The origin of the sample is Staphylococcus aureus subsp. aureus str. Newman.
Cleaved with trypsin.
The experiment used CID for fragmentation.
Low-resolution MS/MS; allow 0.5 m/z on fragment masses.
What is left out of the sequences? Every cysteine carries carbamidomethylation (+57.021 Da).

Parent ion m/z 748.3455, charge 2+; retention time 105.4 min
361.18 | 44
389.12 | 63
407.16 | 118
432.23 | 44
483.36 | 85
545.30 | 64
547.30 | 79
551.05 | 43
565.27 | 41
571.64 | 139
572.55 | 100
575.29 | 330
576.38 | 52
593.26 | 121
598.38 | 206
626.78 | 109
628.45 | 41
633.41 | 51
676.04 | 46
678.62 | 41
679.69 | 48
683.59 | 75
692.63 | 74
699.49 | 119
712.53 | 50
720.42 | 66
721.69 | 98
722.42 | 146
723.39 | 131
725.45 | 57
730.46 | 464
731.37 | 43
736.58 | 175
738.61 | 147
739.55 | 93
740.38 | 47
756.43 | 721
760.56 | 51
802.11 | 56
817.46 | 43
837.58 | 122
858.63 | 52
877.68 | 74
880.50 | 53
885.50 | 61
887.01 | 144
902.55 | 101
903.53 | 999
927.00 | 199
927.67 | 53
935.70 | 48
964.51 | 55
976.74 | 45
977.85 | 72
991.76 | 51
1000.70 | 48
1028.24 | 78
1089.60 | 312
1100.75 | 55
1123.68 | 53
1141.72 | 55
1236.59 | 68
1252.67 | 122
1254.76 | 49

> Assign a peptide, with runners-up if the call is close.
ENYWFGTDQLGR(+10.01) (confident)

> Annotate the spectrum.
b3-18 at 389.12, b3 at 407.16, y4 at 483.36, y9(2+) at 545.30, a4 at 565.27, b4-18 at 575.29, b4 at 593.26, y5 at 598.38, y10(2+) at 626.78, y6 at 699.49, b5-18 at 722.42, y7 at 756.43, b7-18 at 880.50, y8-18 at 885.50, y8 at 903.53, y9 at 1089.60, b10-18 at 1236.59, y10 at 1252.67